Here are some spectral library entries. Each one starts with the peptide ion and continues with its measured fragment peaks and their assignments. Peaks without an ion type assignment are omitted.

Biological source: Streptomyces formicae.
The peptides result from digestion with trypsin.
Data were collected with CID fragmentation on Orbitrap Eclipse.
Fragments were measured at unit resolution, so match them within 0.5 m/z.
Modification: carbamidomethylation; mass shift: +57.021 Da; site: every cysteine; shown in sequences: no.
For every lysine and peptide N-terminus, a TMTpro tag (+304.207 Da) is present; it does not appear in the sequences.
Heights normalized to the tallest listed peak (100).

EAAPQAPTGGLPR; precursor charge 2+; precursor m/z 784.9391
434.23 / 25 (b1)
477.21 / 3 (a2)
499.25 / 2 (y5)
505.30 / 26 (b2)
548.33 / 8 (a3)
576.34 / 67 (b3)
697.40 / 21 (y7)
768.48 / 8 (y8)
769.42 / 5 (y8+i)
775.92 / 13 (precursor-18^2)
801.48 / 6 (b5)
802.39 / 2 (b5+i)
872.44 / 20 (b6)
896.59 / 3 (y9)
993.57 / 100 (y10)
994.56 / 13 (y10+i)
1064.56 / 26 (y11)
1065.47 / 4 (y11+i)
1070.54 / 3 (b8)
1135.59 / 44 (y12)
1136.65 / 10 (y12+i)
1184.68 / 3 (b10)
1297.56 / 9 (b11)
Reliability: near certain